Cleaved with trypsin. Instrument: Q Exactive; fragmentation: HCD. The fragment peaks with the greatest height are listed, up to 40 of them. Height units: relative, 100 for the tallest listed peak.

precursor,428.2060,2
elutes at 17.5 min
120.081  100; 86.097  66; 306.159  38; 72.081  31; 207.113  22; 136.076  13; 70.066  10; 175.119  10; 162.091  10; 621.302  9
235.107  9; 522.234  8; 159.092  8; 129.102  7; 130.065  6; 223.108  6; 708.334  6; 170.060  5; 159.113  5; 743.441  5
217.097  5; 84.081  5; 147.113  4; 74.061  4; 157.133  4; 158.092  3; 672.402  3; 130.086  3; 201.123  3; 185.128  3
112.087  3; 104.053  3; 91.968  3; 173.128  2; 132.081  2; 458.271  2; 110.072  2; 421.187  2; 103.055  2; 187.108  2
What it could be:
1) FSVTDMR (confidence 0.99)
Elemental formula: C36H58N10O12S
Calculated mass: 854.3956 Da
Error: +2.1 ppm
Matched intensity: 61%
Residues whose order the peaks leave open: none
What each peak is:
72.08  immonium V
74.06  immonium T
104.05  immonium M
112.09  immonium R-NH3
120.08  immonium F
158.09  y1-NH3
159.11  internal SV-CO
173.13  internal VT-CO
175.12  y1
187.11  internal SV
201.12  internal VT
207.11  a2
217.10  b2-H2O
235.11  b2
306.16  y2
421.19  y3
522.23  y4
621.30  y5
708.33  y6